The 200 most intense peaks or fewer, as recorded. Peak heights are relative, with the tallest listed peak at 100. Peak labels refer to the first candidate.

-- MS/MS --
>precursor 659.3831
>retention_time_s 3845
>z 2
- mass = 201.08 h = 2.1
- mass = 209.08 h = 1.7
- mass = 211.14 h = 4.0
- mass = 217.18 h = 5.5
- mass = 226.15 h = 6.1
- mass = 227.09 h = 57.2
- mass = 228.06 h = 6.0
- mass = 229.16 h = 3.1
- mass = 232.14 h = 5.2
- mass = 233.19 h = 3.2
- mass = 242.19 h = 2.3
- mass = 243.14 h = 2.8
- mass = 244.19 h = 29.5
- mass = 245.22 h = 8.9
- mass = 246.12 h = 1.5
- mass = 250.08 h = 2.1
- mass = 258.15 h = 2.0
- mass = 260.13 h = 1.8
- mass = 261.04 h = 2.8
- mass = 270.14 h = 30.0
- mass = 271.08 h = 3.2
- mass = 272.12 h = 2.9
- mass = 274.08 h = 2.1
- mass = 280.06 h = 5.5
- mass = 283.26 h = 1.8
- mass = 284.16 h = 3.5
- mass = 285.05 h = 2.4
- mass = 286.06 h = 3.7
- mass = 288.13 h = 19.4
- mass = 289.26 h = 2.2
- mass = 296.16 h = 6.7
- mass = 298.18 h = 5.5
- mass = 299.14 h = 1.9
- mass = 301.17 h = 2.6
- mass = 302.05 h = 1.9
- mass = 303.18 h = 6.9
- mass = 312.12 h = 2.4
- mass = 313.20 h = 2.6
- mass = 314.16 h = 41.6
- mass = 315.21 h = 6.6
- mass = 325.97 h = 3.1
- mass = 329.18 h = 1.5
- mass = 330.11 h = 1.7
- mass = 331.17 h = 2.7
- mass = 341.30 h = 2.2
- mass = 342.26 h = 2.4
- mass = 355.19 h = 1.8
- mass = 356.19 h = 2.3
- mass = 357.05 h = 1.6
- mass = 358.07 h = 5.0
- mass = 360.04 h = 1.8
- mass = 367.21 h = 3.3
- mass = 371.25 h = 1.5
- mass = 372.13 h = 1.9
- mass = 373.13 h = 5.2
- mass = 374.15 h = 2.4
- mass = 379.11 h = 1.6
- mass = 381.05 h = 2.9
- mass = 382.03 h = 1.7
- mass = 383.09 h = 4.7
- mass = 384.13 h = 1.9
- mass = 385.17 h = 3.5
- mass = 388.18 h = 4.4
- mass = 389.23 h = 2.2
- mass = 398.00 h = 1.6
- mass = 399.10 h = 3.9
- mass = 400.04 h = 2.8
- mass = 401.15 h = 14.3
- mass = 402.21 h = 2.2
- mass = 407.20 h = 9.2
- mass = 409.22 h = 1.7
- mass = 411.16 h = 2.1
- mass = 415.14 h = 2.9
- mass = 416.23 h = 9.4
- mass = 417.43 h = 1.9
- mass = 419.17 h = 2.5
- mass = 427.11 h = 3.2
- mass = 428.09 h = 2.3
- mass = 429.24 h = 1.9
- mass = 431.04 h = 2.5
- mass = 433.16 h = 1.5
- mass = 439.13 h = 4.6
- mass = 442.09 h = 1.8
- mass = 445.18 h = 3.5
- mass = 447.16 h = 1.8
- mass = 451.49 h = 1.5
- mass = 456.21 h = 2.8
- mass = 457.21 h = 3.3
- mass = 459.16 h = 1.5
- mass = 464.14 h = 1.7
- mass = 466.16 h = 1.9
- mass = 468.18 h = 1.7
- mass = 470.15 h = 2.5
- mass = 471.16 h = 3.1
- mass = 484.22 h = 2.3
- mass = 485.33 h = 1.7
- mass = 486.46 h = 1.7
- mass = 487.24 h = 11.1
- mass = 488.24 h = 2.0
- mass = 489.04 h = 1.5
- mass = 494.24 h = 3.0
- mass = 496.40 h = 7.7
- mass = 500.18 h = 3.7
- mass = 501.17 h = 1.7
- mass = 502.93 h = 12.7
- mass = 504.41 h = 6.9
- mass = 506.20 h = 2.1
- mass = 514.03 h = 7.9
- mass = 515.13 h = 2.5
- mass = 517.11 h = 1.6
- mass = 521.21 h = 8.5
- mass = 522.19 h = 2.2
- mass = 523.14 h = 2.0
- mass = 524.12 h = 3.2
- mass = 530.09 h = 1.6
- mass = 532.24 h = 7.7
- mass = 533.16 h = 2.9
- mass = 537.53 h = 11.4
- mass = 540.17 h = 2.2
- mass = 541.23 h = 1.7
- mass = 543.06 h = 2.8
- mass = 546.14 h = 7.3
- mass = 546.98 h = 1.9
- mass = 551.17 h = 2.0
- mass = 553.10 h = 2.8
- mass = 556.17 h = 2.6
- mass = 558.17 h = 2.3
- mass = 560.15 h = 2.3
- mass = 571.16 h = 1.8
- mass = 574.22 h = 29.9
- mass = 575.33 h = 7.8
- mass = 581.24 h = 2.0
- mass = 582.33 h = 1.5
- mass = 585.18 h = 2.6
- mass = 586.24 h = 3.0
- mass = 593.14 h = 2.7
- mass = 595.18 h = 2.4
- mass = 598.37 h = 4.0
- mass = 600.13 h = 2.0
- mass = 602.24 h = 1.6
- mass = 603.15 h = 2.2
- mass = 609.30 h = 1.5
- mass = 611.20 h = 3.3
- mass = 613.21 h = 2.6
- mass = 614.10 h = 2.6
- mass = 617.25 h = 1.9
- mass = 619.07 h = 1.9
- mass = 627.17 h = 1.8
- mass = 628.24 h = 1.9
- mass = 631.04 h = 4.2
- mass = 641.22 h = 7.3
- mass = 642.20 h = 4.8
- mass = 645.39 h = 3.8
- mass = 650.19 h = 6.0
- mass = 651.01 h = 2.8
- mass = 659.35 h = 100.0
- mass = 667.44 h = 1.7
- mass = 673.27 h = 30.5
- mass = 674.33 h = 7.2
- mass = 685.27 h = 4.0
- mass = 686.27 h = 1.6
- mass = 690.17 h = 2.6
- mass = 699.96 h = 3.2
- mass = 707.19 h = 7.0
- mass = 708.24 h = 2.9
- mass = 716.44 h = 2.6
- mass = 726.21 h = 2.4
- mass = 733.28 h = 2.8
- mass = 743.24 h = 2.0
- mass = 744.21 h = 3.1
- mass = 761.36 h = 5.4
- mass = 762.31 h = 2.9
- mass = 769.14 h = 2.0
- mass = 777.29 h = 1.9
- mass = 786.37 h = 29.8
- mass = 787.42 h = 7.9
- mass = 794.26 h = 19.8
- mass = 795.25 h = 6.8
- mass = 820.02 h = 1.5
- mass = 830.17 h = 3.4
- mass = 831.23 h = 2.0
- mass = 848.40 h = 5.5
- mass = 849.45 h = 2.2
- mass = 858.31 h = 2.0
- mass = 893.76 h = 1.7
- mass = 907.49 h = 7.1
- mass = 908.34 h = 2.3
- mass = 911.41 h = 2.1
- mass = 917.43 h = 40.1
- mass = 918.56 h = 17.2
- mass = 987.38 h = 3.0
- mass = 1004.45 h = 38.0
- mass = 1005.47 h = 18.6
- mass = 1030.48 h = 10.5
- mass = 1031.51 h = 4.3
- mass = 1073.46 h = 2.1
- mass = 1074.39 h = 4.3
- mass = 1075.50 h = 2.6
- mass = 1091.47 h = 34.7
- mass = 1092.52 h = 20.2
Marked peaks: [(917.43, "y9"), (673.27, "y7"), (270.14, "b3-H2O"), (574.22, "y6"), (786.37, "y8"), (288.13, "b3"), (918.56, "y9 iso1"), (401.15, "b4"), (487.24, "y5"), (1030.48, "y10"), (416.23, "y4"), (787.42, "y8 iso1"), (575.33, "y6 iso1"), (532.24, "b5"), (674.33, "y7 iso1"), (303.18, "y3"), (650.19, "precursor-H2O²⁺"), (232.14, "y2"), (373.13, "a4"), (383.09, "b4-H2O"), (1031.51, "y10 iso1"), (533.16, "b5 iso1"), (402.21, "b4 iso1"), (488.24, "y5 iso1")]
Ranking:
1. SSLIMLVSALAGR 99%
Mods: none; Monoisotopic mass: 1316.7486 Da; Error: +2.3 ppm; Share of listed intensity explained: 26%; Bond coverage: 9 of 12; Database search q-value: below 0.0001; Source protein: S-adenosylmethionine:tRNA ribosyltransferase-isomerase (queA, O32054); Position in protein: 303-315; Protein's organism: Bacillus subtilis; Measured neutral mass: 1316.752 Da; Order not shown by the fragments: S1-L3, G12-R13

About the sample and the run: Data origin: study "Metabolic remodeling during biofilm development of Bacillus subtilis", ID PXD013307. The sample derives from Bacillus subtilis subsp. subtilis NCIB 3610 = ATCC 6051 = DSM 10. Sample conditions: strain: NCIB 3610; material: pellicle biofilm cells; time: 32 h. Proteins were cut into peptides with trypsin. The spectra were recorded with HCD fragmentation. The fragment scans are low resolution (about ±0.5 m/z).